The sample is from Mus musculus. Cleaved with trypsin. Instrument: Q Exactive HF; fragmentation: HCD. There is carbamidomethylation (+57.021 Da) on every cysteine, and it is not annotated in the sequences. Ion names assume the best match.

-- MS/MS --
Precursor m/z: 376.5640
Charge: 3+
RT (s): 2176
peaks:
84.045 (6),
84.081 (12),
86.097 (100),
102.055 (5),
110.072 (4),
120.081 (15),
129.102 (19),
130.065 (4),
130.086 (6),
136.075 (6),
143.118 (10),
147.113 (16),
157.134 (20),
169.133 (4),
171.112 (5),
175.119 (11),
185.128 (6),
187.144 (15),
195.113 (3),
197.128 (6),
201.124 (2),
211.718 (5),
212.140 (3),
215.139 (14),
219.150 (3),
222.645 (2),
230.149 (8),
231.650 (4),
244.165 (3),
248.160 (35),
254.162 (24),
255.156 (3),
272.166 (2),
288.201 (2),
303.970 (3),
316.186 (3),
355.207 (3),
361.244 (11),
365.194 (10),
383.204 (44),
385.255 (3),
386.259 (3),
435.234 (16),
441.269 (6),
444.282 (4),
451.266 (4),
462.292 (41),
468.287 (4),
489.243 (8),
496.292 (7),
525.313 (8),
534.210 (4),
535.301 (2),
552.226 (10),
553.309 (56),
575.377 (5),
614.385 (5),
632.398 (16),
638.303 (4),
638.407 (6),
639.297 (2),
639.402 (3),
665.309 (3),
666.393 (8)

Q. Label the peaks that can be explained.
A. 147.113 -> y1+ +K | 248.160 -> y2+ +T | 361.244 -> y3+ +L | 462.292 -> y4+ +T | 231.650 -> y4++ | 575.377 -> y5+ +I | 632.398 -> y6+ +G | 254.162 -> b2+ +RP | 383.204 -> b3+ +E | 496.292 -> b4+ +L | 553.309 -> b5+ +G | 666.393 -> b6+ +I | 129.102 -> y1-H2O+ | 130.086 -> y1-NH3+ | 230.149 -> y2-H2O+ | 444.282 -> y4-H2O+ | 222.645 -> y4-H2O++ | 614.385 -> y6-H2O+ | 365.194 -> b3-H2O+ | 535.301 -> b5-H2O+ | 355.207 -> a3+ | 525.313 -> a5+ | 143.118 -> int LG-CO | 171.112 -> int LG | 187.144 -> int IT-CO | 197.128 -> int IT-H2O | 215.139 -> int IT | 316.186 -> int TLT | 84.045 -> imm. E-H2O | 84.081 -> imm. K-NH3 | 86.097 -> imm. L/I | 102.055 -> imm. E

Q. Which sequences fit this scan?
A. RPELGITLTK (prob. 99%)

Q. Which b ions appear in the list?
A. b2, b3, b4, b5 and b6.

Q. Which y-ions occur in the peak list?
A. y1, y2, y3, y4, y5 and y6.

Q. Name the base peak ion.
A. m/z 86.097: imm. L/I, the immonium ion of leucine or isoleucine.

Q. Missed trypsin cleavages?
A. The peptide contains none.